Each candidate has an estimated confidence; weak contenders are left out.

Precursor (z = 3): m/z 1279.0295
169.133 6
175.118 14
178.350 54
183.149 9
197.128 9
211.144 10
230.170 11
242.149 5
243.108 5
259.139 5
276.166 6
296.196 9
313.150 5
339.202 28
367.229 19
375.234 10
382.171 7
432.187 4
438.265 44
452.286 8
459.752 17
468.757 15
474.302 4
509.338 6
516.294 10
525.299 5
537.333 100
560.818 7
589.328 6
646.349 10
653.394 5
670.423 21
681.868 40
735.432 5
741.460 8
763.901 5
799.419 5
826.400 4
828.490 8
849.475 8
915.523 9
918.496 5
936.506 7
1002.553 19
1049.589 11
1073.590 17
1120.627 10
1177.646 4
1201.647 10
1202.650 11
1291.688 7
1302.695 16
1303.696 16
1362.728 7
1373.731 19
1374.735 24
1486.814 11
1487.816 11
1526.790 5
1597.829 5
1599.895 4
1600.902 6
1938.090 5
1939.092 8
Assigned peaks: {"169.13": "int VP-CO", "175.12": "y1", "183.15": "int PL-CO", "197.13": "int VP", "211.14": "int PL", "230.17": "whole tag", "242.15": "int LQ", "243.11": "int AGN", "259.14": "y2-NH3", "276.17": "y2", "296.20": "int PVV", "313.15": "int PTN", "339.20": "int PLQ", "367.23": "b1", "375.23": "y3", "438.27": "b2", "452.29": "int PLQL", "459.75": "b7-H2O^2", "468.76": "b7^2", "474.30": "y4", "509.34": "a3", "516.29": "b8-H2O^2", "525.30": "b8^2", "537.33": "b3", "560.82": "b9^2", "589.33": "b10^2", "646.35": "b11^2", "653.39": "y6-NH3", "670.42": "y6", "681.87": "b12^2", "735.43": "b5", "741.46": "y7", "828.49": "y8", "849.48": "b6", "915.52": "y9", "918.50": "b7-H2O", "936.51": "b7", "1002.55": "y10", "1049.59": "b8", "1073.59": "y11", "1120.63": "b9", "1177.65": "b10", "1201.65": "y12", "1202.65": "y12+i", "1291.69": "b11", "1302.70": "y13", "1303.70": "y13+i", "1362.73": "b12", "1373.73": "y14", "1374.74": "y14+i", "1486.81": "y15", "1487.82": "y15+i", "1599.90": "y16", "1600.90": "y16+i", "1938.09": "y19", "1939.09": "y19+i"}
Best hit: [TMT6plex]-HAVPTNSLAGNAYALTSPLQLLATQASSSAPVVVTR
Estimated confidence: secure
Mods: a TMT 6/10/11-plex tag on the N-terminus; Molecular formula: C166[13C]4H281N46[15N]O53; Explained intensity: 89%; Bond coverage: 27 of 35; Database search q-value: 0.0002; Taxon: Homo sapiens; Observed mass: 3834.067 Da; Order not shown by the fragments: P4-T5, Y13-S17, P18-Q20, P31-V32

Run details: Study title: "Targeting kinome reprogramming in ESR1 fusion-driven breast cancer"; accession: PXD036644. Species in the dataset: Homo sapiens and Mus musculus. Recorded for this sample: material: patient-derived xenograft tumor; clinical group: ER-positive breast cancer; fraction: 05. Enzyme: trypsin. MS2 spectra: HCD, acquired on LTQ Orbitrap.